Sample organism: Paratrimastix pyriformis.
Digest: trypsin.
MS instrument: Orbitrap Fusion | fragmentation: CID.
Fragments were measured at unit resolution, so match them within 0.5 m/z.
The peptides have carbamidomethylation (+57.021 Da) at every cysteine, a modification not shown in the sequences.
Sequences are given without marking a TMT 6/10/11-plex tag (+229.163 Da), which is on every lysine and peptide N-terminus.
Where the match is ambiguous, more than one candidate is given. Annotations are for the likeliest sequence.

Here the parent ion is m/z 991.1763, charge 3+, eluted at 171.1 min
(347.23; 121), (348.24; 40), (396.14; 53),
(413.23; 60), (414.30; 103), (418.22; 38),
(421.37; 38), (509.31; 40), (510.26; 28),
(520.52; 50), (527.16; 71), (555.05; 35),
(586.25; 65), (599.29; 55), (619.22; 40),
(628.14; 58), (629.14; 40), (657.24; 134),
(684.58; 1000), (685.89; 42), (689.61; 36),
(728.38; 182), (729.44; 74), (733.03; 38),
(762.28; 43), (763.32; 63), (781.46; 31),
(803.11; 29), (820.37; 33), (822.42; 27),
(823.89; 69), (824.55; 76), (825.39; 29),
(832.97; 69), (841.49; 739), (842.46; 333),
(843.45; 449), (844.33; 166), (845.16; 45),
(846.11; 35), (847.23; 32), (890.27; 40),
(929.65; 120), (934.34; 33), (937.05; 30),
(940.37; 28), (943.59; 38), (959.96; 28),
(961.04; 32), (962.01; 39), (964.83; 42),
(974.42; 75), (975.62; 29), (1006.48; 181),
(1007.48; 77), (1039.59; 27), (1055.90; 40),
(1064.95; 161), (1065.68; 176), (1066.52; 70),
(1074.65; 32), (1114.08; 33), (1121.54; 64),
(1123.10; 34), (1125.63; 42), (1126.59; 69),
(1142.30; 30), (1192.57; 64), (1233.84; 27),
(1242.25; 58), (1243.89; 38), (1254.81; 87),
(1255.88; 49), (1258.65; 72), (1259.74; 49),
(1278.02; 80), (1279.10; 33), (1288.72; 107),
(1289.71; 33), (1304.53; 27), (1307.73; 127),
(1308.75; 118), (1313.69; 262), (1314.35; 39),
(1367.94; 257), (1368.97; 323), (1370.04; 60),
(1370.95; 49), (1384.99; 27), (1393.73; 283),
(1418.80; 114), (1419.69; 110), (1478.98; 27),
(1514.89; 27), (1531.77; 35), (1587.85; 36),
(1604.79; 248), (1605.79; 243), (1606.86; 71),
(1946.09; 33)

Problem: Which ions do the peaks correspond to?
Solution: 347.23 (y3) | 843.45 (y9) | 1006.48 (y10) | 1192.57 (y11) | 1307.73 (y12) | 1604.79 (y15) | 586.25 (b4) | 657.24 (b5) | 841.49 (b7) | 1039.59 (b9) | 1126.59 (b10) | 1254.81 (b11) | 1367.94 (b12) | 684.58 (b12^2+) | 733.03 (b13^2+) | 832.97 (b15^2+) | 1064.95 (b18^2+) | 1142.30 (b20^2+) | 1242.25 (b22^2+) | 1278.02 (b23^2+) | 1313.69 (b24^2+) | 728.38 (b6 or y8-H2O) | 842.46 (b7 isotope) | 844.33 (y9 isotope) | 1007.48 (y10 isotope) | 1255.88 (b11 isotope) | 1308.75 (y12 isotope) | 1605.79 (y15 isotope)

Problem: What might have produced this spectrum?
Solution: TSPAAALPTSQIPSLDWYPGSLAACPA (prob. 99%)